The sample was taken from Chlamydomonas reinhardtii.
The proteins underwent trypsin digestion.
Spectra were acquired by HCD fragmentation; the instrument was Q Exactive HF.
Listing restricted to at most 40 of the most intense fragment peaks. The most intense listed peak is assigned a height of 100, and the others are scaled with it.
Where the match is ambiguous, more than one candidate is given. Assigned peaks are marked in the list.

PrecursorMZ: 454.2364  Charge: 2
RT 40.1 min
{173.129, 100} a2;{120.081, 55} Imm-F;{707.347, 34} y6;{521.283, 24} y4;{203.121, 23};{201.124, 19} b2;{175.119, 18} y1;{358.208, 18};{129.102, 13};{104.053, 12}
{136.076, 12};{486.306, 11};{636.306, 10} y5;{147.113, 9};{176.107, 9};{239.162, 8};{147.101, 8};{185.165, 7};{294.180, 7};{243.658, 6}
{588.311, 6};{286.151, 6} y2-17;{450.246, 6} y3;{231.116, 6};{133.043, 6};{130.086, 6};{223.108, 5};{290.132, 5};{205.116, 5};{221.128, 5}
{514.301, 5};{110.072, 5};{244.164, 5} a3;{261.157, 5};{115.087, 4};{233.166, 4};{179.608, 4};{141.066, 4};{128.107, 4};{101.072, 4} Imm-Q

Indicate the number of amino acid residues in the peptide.
8 residues.

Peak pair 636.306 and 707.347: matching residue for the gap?
The observed gap, 71.041, agrees with the residue mass of alanine (A), 71.037.

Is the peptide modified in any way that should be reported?
None to report.

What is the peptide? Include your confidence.
SLADAFQR [0.99]

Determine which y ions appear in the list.
y1, y3, y4, y5 and y6.